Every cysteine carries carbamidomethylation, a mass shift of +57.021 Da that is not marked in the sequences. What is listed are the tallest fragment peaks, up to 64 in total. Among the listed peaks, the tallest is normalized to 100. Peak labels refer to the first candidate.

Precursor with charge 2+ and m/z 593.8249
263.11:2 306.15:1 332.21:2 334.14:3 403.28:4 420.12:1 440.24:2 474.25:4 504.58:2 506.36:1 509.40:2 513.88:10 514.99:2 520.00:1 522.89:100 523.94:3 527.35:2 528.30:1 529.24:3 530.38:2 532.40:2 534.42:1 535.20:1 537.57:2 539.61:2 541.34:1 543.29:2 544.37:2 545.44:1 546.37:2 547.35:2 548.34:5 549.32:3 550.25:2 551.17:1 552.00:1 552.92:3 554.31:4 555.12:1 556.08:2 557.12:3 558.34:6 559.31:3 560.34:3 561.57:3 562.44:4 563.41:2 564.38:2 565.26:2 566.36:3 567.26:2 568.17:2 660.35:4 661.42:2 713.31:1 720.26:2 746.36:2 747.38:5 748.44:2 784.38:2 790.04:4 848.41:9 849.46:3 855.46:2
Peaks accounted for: y4 403.28, y5 474.25, y7 660.35, y8 747.38, y9 848.41, y11++ 522.89, y12++ 558.34, y11-H2O++ 513.88, y7 isotope 661.42, y8 isotope 748.44, y9 isotope 849.46
Interpretation: AAPVTSSVAANAK (99%)
Modified residues: none
Elemental formula: C50H87N15O18
Mass error: -0.1 ppm
Share of listed intensity explained: 57%
Bonds covered: 7 of 12
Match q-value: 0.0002
Organism: Trypanosoma cruzi
Precursor neutral mass: 1185.635 Da
Order not fixed by the main ion series: P3-V4, S7-V8, A10-K13

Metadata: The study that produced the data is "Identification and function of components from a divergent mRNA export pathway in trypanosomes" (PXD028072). Organism(s): Trypanosoma cruzi Dm28c. Recorded for this sample: strain: Dm28c; genotype: wild type. Enzyme used for proteolysis: trypsin. The measurements were made on LTQ Orbitrap XL ETD. Fragments were measured at unit resolution, so match them within 0.5 m/z.